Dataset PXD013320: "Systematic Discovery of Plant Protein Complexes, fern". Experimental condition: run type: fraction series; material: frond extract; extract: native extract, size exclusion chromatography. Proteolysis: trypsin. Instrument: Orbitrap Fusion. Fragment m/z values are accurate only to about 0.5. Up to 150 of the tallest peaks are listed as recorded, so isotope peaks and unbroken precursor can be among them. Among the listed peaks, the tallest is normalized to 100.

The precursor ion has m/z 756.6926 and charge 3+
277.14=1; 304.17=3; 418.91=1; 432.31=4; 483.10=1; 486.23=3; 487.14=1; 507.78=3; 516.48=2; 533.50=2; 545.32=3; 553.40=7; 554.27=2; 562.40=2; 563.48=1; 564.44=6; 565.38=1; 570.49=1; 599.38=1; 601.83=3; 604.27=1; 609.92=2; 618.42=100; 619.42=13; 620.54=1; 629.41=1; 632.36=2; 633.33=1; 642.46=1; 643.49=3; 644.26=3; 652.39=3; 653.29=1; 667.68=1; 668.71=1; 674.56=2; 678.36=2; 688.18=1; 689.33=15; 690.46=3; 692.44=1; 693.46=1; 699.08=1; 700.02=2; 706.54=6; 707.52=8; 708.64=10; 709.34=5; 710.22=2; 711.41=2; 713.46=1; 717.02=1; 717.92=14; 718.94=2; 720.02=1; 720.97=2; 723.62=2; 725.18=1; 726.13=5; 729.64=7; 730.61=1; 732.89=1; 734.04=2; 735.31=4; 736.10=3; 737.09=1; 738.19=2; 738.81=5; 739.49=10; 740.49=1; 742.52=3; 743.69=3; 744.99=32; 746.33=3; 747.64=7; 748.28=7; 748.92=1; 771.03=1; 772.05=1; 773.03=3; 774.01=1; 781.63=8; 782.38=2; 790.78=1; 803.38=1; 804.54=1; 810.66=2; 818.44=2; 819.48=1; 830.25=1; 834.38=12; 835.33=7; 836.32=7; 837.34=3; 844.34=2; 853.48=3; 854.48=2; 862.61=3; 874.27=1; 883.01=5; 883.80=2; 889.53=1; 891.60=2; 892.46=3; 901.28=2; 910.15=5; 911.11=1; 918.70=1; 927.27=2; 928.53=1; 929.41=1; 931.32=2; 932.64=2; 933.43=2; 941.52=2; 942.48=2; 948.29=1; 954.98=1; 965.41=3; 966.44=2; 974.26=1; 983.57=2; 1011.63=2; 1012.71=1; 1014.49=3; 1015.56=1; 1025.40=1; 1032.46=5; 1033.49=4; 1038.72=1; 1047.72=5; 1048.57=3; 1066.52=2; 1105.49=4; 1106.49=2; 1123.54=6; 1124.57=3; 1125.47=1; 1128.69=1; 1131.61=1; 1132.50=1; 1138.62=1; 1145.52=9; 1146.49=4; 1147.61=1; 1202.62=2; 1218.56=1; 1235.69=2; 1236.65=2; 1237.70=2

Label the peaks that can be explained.
304.17 -> y2, 432.31 -> y3, 545.32 -> y4, 632.36 -> y5, 689.33 -> y6, 836.32 -> y7, 965.41 -> y8, 1123.54 -> y10, 562.40 -> y10^2, 618.42 -> y11^2, 717.92 -> y13^2, 486.23 -> b5, 834.38 -> b8, 1032.46 -> b10, 1145.52 -> b11, 601.83 -> b12^2, 1014.49 -> b10-H2O, 781.63 -> b15-H2O^2 or y14^2, 487.14 -> b5 isotope, 690.46 -> y6 isotope, 835.33 -> b8 isotope, 837.34 -> y7 isotope, 966.44 -> y8 isotope, 1015.56 -> b10-H2O isotope, 1033.49 -> b10 isotope, 1124.57 -> y10 isotope, 1146.49 -> b11 isotope

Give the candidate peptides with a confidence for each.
{"MPSAVGYQPTLGTEM(ox)GSLQER": "very high"}

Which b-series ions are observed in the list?
b5, b8, b10, b11 and b12.

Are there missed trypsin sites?
Count: 0.

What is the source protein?
ATP synthase subunit beta (KP509_09G048700, A0A8T2UAB2), residues 290 to 310 (not unique: other genes encoding it, 5).

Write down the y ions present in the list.
y2, y3, y4, y5, y6, y7, y8, y10, y11 and y13.